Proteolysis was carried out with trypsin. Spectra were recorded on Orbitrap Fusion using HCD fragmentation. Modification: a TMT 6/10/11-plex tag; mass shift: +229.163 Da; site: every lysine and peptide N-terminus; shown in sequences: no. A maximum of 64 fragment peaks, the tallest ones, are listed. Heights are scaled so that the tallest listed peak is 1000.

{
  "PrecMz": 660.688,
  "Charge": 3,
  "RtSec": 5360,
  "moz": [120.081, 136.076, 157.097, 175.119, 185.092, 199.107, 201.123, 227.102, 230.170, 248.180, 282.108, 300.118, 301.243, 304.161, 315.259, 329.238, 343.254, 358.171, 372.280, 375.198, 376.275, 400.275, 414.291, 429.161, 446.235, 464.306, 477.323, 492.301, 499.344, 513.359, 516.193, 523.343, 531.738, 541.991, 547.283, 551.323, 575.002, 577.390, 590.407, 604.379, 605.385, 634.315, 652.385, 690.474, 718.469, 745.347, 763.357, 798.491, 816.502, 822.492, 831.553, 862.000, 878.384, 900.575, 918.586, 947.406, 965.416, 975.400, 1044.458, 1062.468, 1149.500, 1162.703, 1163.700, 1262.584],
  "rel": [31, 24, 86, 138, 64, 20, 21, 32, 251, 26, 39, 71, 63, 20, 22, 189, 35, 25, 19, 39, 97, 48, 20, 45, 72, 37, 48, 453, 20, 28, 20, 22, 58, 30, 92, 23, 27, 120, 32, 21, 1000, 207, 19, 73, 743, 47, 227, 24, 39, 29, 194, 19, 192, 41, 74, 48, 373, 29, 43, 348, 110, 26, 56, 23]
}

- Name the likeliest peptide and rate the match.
  VYLILSPSDESTAAER [0.99]

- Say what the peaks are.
  b(3) = 605.385; b(4) = 718.469; b(2) = 492.301; y(9) = 965.416; y(10) = 1062.468; tag ion = 230.170; y(7) = 763.357; y(6) = 634.315; b(5) = 831.553; y(8) = 878.384; b(1) = 329.238; y(1) = 175.119; a(3) = 577.390; y(11) = 1149.500; y(5) = 547.283; int SP-CO = 157.097; b(6) = 918.586; a(4) = 690.474; y(4) = 446.235; int PSD = 300.118; int SP = 185.092; a(1) = 301.243; y(10)(2+) = 531.738; y(9)-H2O = 947.406; y(7)-H2O = 745.347; int PSDE = 429.161; y(10)-H2O = 1044.458; b(6)-H2O = 900.575; int PSD-H2O = 282.108; y(3) = 375.198; a(2) = 464.306; y(3)-NH3 = 358.171; Y immonium = 136.076; y(12) = 1262.584; int LS = 201.123; int PSDES = 516.193; y(2) = 304.161

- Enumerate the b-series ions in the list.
  b1, b2, b3, b4, b5 and b6.

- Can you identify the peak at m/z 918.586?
  m/z 918.586 corresponds to b(6), i.e. the first 6 residues (VYLILS), charge 1+.

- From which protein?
  Alpha-mannosidase (CG9468-RA, T2GG67), residues 861 to 876 (other genes whose proteins hold it: 1).